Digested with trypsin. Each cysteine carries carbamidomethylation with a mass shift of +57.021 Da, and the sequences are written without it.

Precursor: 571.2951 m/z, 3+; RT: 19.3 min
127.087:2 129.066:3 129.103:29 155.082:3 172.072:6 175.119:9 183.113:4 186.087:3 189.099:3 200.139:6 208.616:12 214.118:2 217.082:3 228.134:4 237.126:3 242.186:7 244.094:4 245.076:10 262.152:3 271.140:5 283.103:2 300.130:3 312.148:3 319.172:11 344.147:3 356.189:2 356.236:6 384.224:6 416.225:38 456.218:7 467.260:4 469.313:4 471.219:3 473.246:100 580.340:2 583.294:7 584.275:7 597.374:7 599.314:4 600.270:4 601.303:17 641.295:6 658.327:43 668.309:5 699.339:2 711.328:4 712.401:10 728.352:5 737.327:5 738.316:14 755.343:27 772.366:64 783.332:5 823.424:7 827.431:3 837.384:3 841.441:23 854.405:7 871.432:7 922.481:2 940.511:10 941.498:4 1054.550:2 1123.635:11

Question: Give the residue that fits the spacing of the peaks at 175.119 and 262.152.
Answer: The residue mass of serine (S) is 87.032, which matches the gap of 87.033.

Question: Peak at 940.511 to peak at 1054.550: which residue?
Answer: Between the peaks lies a gap of 114.039, matching asparagine (N), for which the residue mass is 114.043.

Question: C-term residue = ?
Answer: The residue is arginine (R).

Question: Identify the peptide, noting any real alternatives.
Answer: IKNLQDEVNGQGPGSR, 98%

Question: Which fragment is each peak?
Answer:
| m/z | ion |
|---|---|
| 127.087 | internal-GP-CO |
| 155.082 | internal-GP |
| 172.072 | internal-NG |
| 175.119 | y1 |
| 186.087 | internal-GQ |
| 200.139 | internal-NL-CO |
| 208.616 | y4 2+ |
| 214.118 | internal-VN |
| 217.082 | internal-DE-CO |
| 228.134 | internal-NL |
| 237.126 | y5 2+ |
| 242.186 | b2 |
| 244.094 | internal-QD |
| 245.076 | internal-DE |
| 262.152 | y2 |
| 271.140 | internal-VNG |
| 300.130 | internal-NGQ |
| 319.172 | y3 |
| 344.147 | internal-DEV |
| 416.225 | y4 |
| 456.218 | y5-NH3 |
| 469.313 | b4 |
| 471.219 | internal-NLQD |
| 473.246 | y5 |
| 580.340 | b5-NH3 |
| 583.294 | y6-H2O |
| 584.275 | y6-NH3 |
| 597.374 | b5 |
| 601.303 | y6 |
| 641.295 | y7-NH3 |
| 658.327 | y7 |
| 712.401 | b6 |
| 755.343 | y8-NH3 |
| 772.366 | y8 |
| 823.424 | b7-H2O |
| 841.441 | b7 |
| 854.405 | y9-NH3 |
| 871.432 | y9 |
| 940.511 | b8 |
| 1054.550 | b9 |

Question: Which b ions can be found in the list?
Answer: b2, b4, b5, b6, b7, b8 and b9.

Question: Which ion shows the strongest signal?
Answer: mz=473.246; ion=y5; description=the last 5 residues (GPGSR), charge 1+

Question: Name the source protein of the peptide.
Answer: Uncharacterized protein (SMACR_06560, A0A8S8ZS49), residues 283 to 298.

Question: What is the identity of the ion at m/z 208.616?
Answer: That's y4 2+ at m/z 208.616, in other words the last 4 residues (PGSR), charge 2+.